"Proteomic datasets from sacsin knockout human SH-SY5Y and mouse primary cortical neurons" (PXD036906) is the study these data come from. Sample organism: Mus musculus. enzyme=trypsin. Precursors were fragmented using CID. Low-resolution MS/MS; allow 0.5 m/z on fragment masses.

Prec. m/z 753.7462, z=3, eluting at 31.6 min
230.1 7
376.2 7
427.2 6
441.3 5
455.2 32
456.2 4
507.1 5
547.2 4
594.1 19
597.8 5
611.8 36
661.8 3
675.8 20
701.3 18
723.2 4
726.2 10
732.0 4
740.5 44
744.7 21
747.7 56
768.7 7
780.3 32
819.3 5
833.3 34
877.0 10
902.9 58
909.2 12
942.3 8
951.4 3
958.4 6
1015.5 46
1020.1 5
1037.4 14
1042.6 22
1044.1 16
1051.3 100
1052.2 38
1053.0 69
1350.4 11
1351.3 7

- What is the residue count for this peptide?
  14 residues.

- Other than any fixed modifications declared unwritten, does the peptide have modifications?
  Yes, this peptide has a TMT 6/10/11-plex tag on the N-terminus, a TMT 6/10/11-plex tag on K4 and a TMT 6/10/11-plex tag on K14.

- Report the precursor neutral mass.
  Applying (m/z − 1.00728) × 3 yields 2258.217 Da.

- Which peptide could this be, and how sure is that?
  (tmt)-PQPK(tmt)PSEQEGESMK(tmt) (0.99)

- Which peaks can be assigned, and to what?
  376.2 y1, 507.1 y2, 594.1 y3, 723.2 y4, 780.3 y5, 909.2 y6, 1037.4 y7, 1350.4 y10, 902.9 y12(2+), 547.2 b6(2+), 611.8 b7(2+), 740.5 b9(2+), 768.7 b10(2+), 833.3 b11(2+), 877.0 b12(2+), 942.3 b13(2+), 427.2 a2, 675.8 y10(2+) or b8(2+), 747.7 parent-H2O(3+), 1351.3 y10 13C